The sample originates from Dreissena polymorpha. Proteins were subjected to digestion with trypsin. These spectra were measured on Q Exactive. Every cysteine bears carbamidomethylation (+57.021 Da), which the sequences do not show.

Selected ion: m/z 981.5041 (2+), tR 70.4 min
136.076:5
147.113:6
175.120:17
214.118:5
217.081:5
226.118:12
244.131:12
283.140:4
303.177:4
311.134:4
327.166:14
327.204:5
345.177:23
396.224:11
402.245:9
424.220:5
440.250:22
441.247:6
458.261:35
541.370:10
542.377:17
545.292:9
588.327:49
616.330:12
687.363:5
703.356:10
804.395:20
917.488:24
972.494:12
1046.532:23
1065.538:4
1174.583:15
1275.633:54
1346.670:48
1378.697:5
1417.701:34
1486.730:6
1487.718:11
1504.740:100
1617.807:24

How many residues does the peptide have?
The peptide has 17 residues.

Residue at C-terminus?
R = arginine.

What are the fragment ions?
175.120 is y1, 303.177 is y2, 402.245 is y3, 588.327 is y4, 703.356 is y5, 804.395 is y6, 917.488 is y7, 1046.532 is y8, 1174.583 is y9, 1275.633 is y10, 1346.670 is y11, 1417.701 is y12, 1504.740 is y13, 1617.807 is y14, 217.081 is b2, 345.177 is b3, 458.261 is b4, 545.292 is b5, 616.330 is b6, 687.363 is b7, 1486.730 is y13-H2O, 1487.718 is y13-NH3, 327.166 is b3-H2O, 440.250 is b4-H2O, 972.494 is prec-H2O++, 244.131 is internal-DK

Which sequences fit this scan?
* TDKISAATQEITDWVQR	high, 99%

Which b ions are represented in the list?
b2, b3, b4, b5, b6 and b7.

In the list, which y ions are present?
y1, y2, y3, y4, y5, y6, y7, y8, y9, y10, y11, y12, y13 and y14.

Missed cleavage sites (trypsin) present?
The count is 1, after K3.

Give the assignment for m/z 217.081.
m/z 217.081, ion b2, the first 2 residues (TD), charge 1+.